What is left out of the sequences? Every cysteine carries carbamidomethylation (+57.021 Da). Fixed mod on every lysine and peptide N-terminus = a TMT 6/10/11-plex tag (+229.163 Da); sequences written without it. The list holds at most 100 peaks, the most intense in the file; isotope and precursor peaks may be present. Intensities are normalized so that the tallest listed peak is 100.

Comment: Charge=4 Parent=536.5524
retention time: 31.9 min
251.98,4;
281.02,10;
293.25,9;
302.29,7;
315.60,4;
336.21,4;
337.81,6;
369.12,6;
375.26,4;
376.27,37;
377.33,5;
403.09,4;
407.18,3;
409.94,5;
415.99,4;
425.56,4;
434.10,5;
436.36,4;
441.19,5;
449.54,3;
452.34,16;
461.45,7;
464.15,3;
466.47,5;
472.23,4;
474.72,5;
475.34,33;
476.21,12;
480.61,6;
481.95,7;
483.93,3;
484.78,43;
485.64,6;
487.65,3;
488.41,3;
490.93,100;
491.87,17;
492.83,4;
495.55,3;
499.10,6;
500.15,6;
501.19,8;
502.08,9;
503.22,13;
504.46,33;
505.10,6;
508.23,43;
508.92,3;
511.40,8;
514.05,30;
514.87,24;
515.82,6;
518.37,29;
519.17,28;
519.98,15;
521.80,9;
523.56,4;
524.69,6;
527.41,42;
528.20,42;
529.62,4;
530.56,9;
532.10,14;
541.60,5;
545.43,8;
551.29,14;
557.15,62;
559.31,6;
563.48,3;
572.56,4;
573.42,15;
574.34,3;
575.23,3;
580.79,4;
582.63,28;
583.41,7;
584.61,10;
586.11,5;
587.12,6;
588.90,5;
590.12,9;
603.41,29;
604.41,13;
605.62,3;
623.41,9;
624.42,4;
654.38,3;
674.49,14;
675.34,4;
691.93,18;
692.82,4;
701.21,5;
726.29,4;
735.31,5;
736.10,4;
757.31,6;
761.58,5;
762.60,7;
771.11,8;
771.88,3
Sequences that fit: {"RERPPDHQHSAQVK": 0.99}
Error: -0.3 ppm
Explained intensity: 37%
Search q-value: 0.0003
Protein match: Extended synaptotagmin-2 (ESYT2, A0FGR8)
Location: 660-673
Protein's organism: Homo sapiens
Measured neutral mass: 2142.180 Da
Stretches of unproven order: R1-D6
Peaks accounted for:
y1 376.27
y2 475.34
y3 603.41
y4 674.49
y7++ 514.05
y8++ 582.63
b8++ 623.41
b9++ 691.93
b11++ 771.11
b12+++ 557.15
y8-H2O++ 573.42
b6++ or b10+++ 490.93
prec-H2O++++ 532.10
y1 13C 377.33
y2 13C 476.21
y3 13C 604.41
y4 13C 675.34

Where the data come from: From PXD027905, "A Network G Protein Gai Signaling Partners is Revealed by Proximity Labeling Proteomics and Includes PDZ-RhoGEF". This one is from Homo sapiens. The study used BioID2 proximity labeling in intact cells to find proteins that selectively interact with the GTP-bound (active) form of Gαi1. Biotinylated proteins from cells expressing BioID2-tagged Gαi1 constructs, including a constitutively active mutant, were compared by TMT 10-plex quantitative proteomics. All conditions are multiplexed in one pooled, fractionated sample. Digestion protease: trypsin. Mass spectrometer Orbitrap Fusion, fragmentation CID. Fragment masses are of low resolution, good to about 0.5 m/z.